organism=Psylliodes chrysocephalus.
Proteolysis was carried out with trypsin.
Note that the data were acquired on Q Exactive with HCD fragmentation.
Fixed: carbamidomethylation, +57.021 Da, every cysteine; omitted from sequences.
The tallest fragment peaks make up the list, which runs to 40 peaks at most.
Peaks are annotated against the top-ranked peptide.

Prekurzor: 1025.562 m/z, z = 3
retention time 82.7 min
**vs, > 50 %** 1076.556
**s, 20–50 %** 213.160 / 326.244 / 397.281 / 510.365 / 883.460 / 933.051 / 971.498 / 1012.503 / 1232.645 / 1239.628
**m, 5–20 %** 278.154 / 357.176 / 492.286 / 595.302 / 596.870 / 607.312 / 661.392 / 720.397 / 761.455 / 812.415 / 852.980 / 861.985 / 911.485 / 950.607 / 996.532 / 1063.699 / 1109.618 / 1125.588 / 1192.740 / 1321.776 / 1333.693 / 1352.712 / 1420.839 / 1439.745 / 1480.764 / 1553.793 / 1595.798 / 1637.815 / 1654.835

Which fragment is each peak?
278.15 [y2 +MK]; 492.29 [y4 +TL]; 607.31 [y5 +D]; 720.40 [y6 +L]; 883.46 [y7 +Y]; 1012.50 [y8 +E]; 1125.59 [y9 +I]; 1239.63 [y10 +N]; 1352.71 [y11 +L]; 1439.75 [y12 +S]; 1553.79 [y13 +N]; 1654.84 [y14 +T]; 213.16 [b2 +VL]; 326.24 [b3 +L]; 397.28 [b4 +A]; 510.37 [b5 +I]; 950.61 [b9]; 1192.74 [b11 +IE]; 596.87 [b11²⁺]; 1321.78 [b12 +E]; 661.39 [b12²⁺]; 1420.84 [b13 +V]; 761.46 [b14²⁺ +T]; 861.99 [b16²⁺ +NS]; 1637.82 [y14-NH3]; 852.98 [b16-H2O²⁺]; 357.18 [internal NIE]

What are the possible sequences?
VLLAIKPSQIEEVTNSLNIEYLDTLMK 0.99
Further peaks fit a co-eluting peptide: VILQDFTGVPAVVDFAAMR/2 at m/z 1025.05, with 595.30 [y5]; 1076.56 [y10]; 1232.65 [y12]; 1333.69 [y13]; 1480.76 [y14]; 1595.80 [y15]